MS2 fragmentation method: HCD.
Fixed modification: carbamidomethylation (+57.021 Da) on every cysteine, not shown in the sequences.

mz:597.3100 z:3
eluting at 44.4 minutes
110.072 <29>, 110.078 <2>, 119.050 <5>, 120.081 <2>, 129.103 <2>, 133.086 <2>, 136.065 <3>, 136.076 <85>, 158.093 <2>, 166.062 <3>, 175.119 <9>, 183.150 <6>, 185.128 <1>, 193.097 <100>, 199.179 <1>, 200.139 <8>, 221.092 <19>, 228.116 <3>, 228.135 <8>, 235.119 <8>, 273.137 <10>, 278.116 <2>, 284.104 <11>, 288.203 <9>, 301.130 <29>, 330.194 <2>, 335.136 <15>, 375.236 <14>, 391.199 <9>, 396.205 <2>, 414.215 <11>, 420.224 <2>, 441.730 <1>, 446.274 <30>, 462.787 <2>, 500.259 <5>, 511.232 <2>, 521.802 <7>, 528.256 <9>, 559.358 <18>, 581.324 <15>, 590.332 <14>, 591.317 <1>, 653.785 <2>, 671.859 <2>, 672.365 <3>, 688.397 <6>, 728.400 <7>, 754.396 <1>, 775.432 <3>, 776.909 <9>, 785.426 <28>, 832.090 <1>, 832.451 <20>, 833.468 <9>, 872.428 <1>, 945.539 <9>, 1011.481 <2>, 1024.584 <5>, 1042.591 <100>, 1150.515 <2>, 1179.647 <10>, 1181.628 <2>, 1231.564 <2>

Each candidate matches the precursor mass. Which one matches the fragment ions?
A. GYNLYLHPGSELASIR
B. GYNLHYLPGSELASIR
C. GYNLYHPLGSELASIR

Answer: C (GYNLYHPLGSELASIR). For the b and y ions, the match counts are 16 for A, 16 for B and 19 for C.

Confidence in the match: good, 90%
Fragment assignments:
- y1, 175.12
- y2, 288.20
- y3, 375.24
- y4, 446.27
- y5, 559.36
- y6, 688.40
- y7, 775.43
- y8, 832.45
- y9, 945.54
- y10, 1042.59
- y10^2, 521.80
- y11, 1179.65
- y11^2, 590.33
- y12^2, 671.86
- y13^2, 728.40
- y14^2, 785.43
- b2, 221.09
- b3, 335.14
- b11, 1231.56
- y1-NH3, 158.09
- y10-H2O, 1024.58
- y11-H2O^2, 581.32
- y14-NH3^2, 776.91
- a2, 193.10
- prec-H2O^3, 591.32
- int. LA, 185.13
- int. NL-CO, 200.14
- int. NL, 228.14
- int. HP, 235.12
- int. YH-CO, 273.14
- int. YN, 278.12
- int. YH, 301.13
- int. YNL, 391.20
- int. LYH, 414.22
- int. NLYH, 528.26
- immonium H, 110.07
- immonium Y, 136.08
- y12^2 isotope, 672.37